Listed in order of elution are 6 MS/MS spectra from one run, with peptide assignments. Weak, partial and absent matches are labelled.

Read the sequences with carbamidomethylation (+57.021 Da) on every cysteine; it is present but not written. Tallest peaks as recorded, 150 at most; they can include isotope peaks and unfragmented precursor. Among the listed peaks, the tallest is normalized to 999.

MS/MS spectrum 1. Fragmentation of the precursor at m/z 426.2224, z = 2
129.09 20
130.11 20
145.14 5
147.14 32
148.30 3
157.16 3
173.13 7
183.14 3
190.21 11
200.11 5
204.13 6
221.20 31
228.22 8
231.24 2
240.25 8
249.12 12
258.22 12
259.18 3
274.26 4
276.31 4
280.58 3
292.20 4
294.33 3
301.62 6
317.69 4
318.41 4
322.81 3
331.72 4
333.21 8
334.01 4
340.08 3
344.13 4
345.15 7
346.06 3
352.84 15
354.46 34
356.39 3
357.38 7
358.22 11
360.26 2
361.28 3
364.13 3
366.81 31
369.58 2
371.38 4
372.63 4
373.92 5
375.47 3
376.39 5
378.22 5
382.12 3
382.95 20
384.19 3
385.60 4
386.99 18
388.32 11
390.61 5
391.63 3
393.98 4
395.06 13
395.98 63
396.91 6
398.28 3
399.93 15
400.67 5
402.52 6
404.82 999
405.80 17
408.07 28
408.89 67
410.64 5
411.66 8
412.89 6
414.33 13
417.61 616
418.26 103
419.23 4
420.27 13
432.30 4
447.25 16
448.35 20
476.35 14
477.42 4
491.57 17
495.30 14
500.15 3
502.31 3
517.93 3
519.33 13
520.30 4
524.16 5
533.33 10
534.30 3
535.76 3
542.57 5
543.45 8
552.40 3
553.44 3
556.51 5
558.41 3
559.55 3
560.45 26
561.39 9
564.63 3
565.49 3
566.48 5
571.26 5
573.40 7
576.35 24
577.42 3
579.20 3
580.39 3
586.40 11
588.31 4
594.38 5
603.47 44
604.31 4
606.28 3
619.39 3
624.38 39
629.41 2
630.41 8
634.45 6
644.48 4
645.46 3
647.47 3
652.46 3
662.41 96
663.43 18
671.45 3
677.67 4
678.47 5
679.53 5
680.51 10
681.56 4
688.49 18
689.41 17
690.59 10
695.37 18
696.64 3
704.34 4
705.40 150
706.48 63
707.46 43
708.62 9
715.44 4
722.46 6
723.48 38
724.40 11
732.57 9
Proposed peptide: (carb)-TFRAGEK
Probability: 50%
Peak annotations:
y1: 147.14
y5: 560.45
y6²⁺: 354.46
b3: 448.35
b5: 576.35
b6: 705.40
y1-H2O: 129.09
p-H2O²⁺: 417.61
y5 M+1: 561.39
b5 M+1: 577.42
b6 M+1: 706.48

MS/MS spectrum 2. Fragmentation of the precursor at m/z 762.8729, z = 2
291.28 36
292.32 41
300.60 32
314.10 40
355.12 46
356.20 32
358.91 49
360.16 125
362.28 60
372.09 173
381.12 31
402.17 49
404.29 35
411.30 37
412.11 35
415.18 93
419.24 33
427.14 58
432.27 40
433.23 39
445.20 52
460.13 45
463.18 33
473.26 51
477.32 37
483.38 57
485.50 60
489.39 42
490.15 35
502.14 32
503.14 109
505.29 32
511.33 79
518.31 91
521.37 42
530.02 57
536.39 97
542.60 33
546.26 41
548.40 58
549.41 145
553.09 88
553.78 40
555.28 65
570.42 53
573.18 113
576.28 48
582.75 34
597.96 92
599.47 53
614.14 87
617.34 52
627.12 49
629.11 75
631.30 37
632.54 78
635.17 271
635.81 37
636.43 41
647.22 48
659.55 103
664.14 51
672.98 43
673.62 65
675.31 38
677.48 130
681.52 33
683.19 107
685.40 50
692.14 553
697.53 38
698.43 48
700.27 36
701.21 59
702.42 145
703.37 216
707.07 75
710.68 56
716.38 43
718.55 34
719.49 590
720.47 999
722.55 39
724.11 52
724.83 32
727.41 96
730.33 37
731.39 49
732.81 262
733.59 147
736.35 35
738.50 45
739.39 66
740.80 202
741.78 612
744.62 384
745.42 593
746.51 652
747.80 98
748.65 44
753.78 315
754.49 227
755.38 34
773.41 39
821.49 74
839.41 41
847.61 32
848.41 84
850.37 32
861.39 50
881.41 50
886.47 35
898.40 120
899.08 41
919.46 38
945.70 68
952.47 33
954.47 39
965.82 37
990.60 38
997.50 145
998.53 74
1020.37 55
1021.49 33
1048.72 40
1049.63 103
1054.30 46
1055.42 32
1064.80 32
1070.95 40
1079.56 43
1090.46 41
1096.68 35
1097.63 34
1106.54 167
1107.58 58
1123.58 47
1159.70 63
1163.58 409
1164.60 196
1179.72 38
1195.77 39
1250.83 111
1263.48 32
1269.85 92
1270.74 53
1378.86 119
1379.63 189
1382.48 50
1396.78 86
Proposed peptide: (carb)-VLYGSNGRSADSQK
Probability: 85%
Peak annotations:
y3: 362.28
y4: 477.32
y5: 548.40
y6: 635.17
y8: 848.41
y10: 1049.63
y11: 1106.54
y13²⁺: 692.14
b3: 419.24
b6: 677.48
b11: 1163.58
b12: 1250.83
b13: 1378.86
y7-H2O: 773.41
b7-H2O: 716.38
p-H2O²⁺: 753.78
y11 M+1: 1107.58
b11 M+1: 1164.60

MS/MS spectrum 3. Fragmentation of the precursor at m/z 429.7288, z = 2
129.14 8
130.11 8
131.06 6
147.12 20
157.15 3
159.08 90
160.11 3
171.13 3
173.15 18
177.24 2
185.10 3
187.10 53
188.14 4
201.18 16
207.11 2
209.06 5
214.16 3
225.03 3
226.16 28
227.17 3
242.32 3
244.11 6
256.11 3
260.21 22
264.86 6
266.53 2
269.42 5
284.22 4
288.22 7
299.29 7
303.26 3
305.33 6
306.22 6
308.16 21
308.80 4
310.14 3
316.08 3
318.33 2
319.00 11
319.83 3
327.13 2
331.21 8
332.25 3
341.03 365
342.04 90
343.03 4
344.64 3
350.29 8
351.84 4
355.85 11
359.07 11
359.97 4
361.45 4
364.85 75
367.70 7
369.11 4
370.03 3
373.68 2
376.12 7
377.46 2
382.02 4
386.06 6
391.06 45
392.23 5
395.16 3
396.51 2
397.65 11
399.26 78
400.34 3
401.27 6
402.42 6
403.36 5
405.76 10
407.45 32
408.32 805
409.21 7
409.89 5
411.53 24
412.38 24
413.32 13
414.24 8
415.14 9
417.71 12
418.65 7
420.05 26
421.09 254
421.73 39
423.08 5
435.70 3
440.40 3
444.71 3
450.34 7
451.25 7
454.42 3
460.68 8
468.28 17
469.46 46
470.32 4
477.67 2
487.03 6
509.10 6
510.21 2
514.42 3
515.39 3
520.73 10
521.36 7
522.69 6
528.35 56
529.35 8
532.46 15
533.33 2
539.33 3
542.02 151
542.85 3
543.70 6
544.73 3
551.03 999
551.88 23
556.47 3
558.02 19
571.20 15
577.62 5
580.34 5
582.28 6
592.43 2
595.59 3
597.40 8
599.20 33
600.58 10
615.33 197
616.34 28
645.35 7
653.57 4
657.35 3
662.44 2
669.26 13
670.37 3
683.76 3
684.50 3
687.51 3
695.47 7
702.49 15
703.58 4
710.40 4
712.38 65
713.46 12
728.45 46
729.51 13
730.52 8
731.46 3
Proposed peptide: (carb)-SLSHMLK
Probability: 85%
Peak annotations:
y1: 147.12
y2: 260.21
y4: 528.35
y5: 615.33
y5²⁺: 308.16
y6: 728.45
y6²⁺: 364.85
b5: 599.20
b6: 712.38
b2-H2O: 226.16
p-H2O²⁺: 421.09
y4 M+1: 529.35
y5 M+1: 616.34
b6 M+1: 713.46
y6 M+1: 729.51

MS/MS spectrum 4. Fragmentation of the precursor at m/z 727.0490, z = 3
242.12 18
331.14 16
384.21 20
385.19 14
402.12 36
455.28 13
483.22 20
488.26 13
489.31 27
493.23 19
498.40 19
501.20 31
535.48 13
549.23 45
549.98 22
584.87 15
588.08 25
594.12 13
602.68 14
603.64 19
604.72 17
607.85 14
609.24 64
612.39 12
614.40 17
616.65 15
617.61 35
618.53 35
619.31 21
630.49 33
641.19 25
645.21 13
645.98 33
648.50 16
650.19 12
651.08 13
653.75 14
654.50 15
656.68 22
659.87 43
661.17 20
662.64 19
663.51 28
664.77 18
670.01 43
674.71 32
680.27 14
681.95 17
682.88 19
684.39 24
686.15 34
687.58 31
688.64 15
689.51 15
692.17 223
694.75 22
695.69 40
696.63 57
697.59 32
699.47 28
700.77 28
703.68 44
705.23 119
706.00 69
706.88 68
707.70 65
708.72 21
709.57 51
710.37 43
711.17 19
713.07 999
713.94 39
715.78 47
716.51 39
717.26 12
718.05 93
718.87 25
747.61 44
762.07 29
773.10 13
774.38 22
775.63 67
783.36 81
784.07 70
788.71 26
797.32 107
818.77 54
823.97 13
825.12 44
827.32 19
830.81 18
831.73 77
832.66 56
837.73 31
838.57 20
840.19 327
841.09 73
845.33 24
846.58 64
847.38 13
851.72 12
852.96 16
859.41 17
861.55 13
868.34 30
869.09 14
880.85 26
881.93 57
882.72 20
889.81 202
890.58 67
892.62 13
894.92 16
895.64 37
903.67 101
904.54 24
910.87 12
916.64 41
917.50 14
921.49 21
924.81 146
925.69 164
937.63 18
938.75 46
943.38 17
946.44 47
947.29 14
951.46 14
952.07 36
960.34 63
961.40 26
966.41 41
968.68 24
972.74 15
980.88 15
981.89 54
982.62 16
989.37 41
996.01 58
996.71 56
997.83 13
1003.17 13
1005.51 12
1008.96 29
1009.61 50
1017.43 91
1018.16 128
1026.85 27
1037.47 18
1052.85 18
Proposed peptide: DSGAAVICK(carb)HPGIVERVEAK
Probability: 85%
Peak annotations:
y13²⁺: 783.36
y14²⁺: 840.19
y15²⁺: 889.81
y16²⁺: 924.81
b5: 402.12
b6: 501.20
b8: 774.38
b19²⁺: 1017.43

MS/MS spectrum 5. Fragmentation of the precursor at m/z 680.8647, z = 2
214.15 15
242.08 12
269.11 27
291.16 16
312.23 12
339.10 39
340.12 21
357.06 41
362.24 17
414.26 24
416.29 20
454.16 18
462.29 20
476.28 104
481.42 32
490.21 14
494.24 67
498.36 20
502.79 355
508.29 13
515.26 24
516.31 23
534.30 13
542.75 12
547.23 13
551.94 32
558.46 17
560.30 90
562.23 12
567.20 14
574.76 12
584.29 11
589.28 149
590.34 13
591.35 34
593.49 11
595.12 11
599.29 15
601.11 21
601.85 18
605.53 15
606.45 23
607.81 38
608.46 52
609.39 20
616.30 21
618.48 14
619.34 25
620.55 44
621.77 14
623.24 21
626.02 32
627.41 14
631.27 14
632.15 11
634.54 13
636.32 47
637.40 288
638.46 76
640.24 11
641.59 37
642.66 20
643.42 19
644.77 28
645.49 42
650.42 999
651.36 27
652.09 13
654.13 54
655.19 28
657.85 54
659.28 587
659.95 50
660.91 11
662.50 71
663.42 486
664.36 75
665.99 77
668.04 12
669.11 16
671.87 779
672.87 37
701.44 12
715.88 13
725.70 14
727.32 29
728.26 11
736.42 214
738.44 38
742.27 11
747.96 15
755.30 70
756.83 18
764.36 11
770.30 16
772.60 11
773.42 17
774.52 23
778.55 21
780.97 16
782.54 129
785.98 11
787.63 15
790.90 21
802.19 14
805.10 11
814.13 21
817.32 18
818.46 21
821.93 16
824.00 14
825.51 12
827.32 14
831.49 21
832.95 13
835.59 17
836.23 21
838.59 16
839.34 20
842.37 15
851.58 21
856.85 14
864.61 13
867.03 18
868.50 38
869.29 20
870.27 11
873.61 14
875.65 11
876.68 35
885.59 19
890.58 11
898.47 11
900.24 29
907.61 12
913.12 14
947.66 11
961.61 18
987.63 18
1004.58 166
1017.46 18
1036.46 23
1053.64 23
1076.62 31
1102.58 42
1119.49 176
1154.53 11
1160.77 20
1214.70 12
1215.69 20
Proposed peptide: QIDPK(carb)FLNASGK
Probability: 90%
Peak annotations:
y5: 476.28
y6: 589.28
y7: 736.42
y9: 1004.58
y9²⁺: 502.79
y10: 1119.49
y10²⁺: 560.30
y10-NH3: 1102.58
b3-H2O: 339.10
b6-NH3: 755.30
b7-NH3: 868.50
b9-NH3: 1053.64
p-H2O²⁺: 671.87
y6 M+1: 590.34

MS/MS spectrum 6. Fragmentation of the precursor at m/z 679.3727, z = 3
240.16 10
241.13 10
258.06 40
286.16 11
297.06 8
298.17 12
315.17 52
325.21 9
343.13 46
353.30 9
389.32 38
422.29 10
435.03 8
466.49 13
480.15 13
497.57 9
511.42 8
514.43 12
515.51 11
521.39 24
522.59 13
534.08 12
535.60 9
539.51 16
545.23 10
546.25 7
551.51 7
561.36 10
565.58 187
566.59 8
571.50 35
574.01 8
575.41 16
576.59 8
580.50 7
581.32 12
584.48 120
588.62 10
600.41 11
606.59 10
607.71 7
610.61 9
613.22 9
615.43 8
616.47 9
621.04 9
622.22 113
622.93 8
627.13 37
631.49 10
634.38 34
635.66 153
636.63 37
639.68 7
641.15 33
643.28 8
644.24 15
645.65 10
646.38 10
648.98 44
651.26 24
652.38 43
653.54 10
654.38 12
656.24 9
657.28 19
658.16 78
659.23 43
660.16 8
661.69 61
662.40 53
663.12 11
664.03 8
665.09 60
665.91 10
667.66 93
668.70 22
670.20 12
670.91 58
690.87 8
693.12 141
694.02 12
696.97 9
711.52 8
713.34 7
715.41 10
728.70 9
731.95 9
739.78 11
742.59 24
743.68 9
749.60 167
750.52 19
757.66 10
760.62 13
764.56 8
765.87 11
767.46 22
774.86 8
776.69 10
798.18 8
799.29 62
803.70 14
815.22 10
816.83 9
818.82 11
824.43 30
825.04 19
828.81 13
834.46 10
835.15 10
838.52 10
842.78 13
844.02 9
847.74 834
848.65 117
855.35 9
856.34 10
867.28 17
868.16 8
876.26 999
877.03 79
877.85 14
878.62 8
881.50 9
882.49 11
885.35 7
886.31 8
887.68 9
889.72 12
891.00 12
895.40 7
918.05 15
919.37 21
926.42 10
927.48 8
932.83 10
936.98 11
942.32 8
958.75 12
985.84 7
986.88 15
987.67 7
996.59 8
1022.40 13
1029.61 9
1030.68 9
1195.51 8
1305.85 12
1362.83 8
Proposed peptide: N(deam)GIGPVIDQPIRSLADIEK
Probability: 98%
Peak annotations:
y3: 389.32
y10²⁺: 571.50
y11²⁺: 635.66
y12²⁺: 693.12
y13²⁺: 749.60
y14²⁺: 799.29
y15²⁺: 847.74
y15³⁺: 565.58
y16²⁺: 876.26
y16³⁺: 584.48
y18³⁺: 641.15
b4: 343.13
b7: 652.38
b8: 767.46
b16²⁺: 824.43
b6-H2O: 521.39
b7-H2O: 634.38
a4: 315.17
y17³⁺ or b12-H2O²⁺: 622.22
b7 M+1: 653.54

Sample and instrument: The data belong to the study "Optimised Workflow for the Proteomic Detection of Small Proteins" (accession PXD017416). The specimen is from Bacillus subtilis subsp. subtilis str. 168. Experimental condition: strain: 168 trp+; material: cells; extract: Lys-C digest; method: LTQ Orbitrap Elite, CID. Peptides were fragmented with CID. Fragment masses are of low resolution, good to about 0.5 m/z.